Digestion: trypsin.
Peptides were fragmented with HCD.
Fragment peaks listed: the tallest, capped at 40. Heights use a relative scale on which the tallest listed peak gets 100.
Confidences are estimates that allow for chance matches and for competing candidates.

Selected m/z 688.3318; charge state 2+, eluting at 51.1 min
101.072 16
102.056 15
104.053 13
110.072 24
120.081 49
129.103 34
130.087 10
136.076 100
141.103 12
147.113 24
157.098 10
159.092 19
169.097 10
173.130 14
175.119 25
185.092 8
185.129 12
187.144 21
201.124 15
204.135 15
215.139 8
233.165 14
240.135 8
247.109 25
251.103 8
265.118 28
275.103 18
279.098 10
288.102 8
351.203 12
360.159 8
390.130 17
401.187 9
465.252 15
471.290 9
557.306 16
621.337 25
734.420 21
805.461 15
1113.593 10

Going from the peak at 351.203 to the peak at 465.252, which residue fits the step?
The gap equals 114.049 and corresponds to asparagine (N), which has a residue mass of 114.043.

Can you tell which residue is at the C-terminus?
That is lysine (K).

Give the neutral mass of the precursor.
1374.649 Da [(m/z − 1.00728) × 2].

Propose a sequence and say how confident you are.
1. EYDYALGVNFGK [0.99]

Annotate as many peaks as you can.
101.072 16 n/a
102.056 15 a1
104.053 13 n/a
110.072 24 n/a
120.081 49 immonium F
129.103 34 y1-18
130.087 10 y1-17
136.076 100 immonium Y
141.103 12 n/a
147.113 24 y1
157.098 10 int(GV)
159.092 19 n/a
169.097 10 n/a
173.130 14 n/a
175.119 25 n/a
185.092 8 n/a
185.129 12 int(AL)
187.144 21 n/a
201.124 15 n/a
204.135 15 y2
215.139 8 n/a
233.165 14 n/a
240.135 8 n/a
247.109 25 n/a
251.103 8 int(YD-28)
265.118 28 a2
275.103 18 b2-18
279.098 10 int(YD)
288.102 8 n/a
351.203 12 y3
360.159 8 n/a
390.130 17 b3-18
401.187 9 n/a
465.252 15 y4
471.290 9 n/a
557.306 16 n/a
621.337 25 y6
734.420 21 y7
805.461 15 y8
1113.593 10 n/a

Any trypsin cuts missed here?
Count: 0.

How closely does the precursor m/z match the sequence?
theoretical_mz=688.3301; error=+2.5 ppm.